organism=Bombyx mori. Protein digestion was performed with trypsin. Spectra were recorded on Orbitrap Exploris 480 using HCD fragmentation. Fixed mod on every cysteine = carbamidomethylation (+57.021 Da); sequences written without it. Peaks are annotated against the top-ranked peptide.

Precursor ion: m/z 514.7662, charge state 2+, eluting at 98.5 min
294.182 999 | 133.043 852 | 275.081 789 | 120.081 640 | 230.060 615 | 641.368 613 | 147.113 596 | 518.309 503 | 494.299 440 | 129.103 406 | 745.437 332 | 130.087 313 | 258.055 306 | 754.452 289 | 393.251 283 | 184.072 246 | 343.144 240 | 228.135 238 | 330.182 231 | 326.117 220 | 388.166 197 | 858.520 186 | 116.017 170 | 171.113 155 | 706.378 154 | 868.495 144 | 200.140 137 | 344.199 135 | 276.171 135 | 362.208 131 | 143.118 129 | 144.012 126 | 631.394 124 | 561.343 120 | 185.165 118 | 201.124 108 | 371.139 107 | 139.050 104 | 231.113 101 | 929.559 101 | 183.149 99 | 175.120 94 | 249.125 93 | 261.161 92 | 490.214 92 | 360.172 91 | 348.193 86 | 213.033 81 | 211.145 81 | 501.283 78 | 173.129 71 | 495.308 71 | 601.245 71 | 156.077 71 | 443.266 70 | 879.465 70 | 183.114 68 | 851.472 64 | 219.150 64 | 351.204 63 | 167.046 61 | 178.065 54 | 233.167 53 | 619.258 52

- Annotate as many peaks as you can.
  147.113 -> y1+; 294.182 -> y2+; 393.251 -> y3+; 494.299 -> y4+; 641.368 -> y5+; 754.452 -> y6+; 868.495 -> y7+; 275.081 -> b2+; 388.166 -> b3+; 129.103 -> y1-H2O+; 130.087 -> y1-NH3+; 276.171 -> y2-H2O+; 851.472 -> y7-NH3+; 258.055 -> b2-NH3+; 371.139 -> b3-NH3+; 619.258 -> b5-NH3+; 133.043 -> a1+; 360.172 -> a3+; 173.129 -> internal TV-CO; 183.114 -> internal TV-H2O; 200.140 -> internal NI-CO; 201.124 -> internal TV; 228.135 -> internal NI; 231.113 -> internal FT-H2O; 233.167 -> internal IF-CO; 249.125 -> internal FT; 261.161 -> internal IF; 330.182 -> internal FTV-H2O; 344.199 -> internal IFT-H2O; 348.193 -> internal FTV; 362.208 -> internal IFT; 120.081 -> imm(F)

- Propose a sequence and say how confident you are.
  CNIFTVFK - 99%